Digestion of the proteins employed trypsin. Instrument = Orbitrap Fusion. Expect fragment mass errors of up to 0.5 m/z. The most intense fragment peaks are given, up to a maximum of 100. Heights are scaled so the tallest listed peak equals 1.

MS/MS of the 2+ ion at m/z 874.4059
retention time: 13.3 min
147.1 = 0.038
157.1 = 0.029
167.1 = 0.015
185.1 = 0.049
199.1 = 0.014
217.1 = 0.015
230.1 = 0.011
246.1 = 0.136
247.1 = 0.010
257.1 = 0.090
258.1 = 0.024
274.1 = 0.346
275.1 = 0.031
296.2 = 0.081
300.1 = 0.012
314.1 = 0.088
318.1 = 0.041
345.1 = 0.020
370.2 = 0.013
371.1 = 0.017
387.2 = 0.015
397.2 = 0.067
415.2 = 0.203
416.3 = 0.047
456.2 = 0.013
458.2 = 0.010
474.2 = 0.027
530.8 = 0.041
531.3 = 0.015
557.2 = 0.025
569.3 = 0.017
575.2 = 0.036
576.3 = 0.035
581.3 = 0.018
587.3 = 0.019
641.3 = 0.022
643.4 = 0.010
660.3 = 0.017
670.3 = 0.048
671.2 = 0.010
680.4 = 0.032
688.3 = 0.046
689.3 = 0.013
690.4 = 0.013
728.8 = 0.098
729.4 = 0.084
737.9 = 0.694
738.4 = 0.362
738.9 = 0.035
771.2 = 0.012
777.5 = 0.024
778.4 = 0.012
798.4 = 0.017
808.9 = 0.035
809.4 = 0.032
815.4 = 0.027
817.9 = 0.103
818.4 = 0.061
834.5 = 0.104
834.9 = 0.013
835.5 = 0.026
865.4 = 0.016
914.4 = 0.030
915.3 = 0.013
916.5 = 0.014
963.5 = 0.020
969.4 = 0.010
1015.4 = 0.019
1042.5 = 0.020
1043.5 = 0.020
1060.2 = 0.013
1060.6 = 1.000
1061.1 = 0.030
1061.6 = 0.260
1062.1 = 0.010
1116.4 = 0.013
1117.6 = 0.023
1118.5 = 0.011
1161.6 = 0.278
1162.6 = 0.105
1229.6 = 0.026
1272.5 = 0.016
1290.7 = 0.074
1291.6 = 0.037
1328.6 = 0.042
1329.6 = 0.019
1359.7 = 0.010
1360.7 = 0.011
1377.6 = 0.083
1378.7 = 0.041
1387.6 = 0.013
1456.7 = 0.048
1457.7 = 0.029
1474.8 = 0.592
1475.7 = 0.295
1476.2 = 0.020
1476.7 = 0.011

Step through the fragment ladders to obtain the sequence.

The precursor sits at m/z 874.4059 with charge 2+, so the neutral mass is 1746.797 Da.

y ladder from the C-terminus, baseline water + proton = 19.018:
y1 147.1: +128.1 = K/Q
y(n) 416.3: +269.2 = tentatively L/I + R, order unknown
y(n) 576.3: +160.0 = C(+57.02)
y(n) 690.4: +114.1 = N
y(n) 777.5: +87.1 = S
y(n) 834.5: +57.0 = G
y(n) 963.5: +129.0 = E
y(n) 1060.6: +97.1 = P
y(n) 1161.6: +101.0 = T
y(n) 1290.7: +129.1 = E
y(n) 1377.6: +86.9 = S
y(n) 1474.8: +97.2 = P
Last y ion to MH+: 273.0 = tentatively C(+57.02) + L/I, or S + W, order unknown

Stepping through the b ions from the N-terminus, beginning from a proton (1.007):
b2 274.1: +273.1 = tentatively C(+57.02) + L/I, or S + W, order unknown
b(n) 688.3: +414.2 = a gap of unknown composition
b(n) 914.4: +226.1 = tentatively E + P, or L/I + L/I, order unknown

That gives <273.1>PSETPEGSNC(cam)<269.2>(K/Q); these steps do not settle the rest.

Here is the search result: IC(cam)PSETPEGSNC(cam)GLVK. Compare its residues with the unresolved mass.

IC(cam) weighs 273.115, for the gap of 273.1.
GLV weighs 269.174, for the gap of 269.2.
Peptide mass: 1746.792 Da (calculated).

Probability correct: 99%
Peaks accounted for:
147.1 y1
246.1 a2
257.1 b2-NH3
274.1 b2
416.3 y4
530.8 y10^2
576.3 y5
670.3 b6-H2O
671.2 b6-H2O M+1
680.4 y13-H2O^2
688.3 b6
689.3 b6 M+1
690.4 y6
728.8 y14-H2O^2
737.9 y14^2
777.5 y7
778.4 y7 M+1
808.9 y15-H2O^2
817.9 y15^2
834.5 y8
914.4 b8
915.3 b8 M+1
963.5 y9
1043.5 y10-NH3
1060.6 y10
1161.6 y11
1162.6 y11 M+1
1290.7 y12
1291.6 y12 M+1
1377.6 y13
1378.7 y13 M+1
1456.7 y14-H2O
1474.8 y14
1475.7 y14 M+1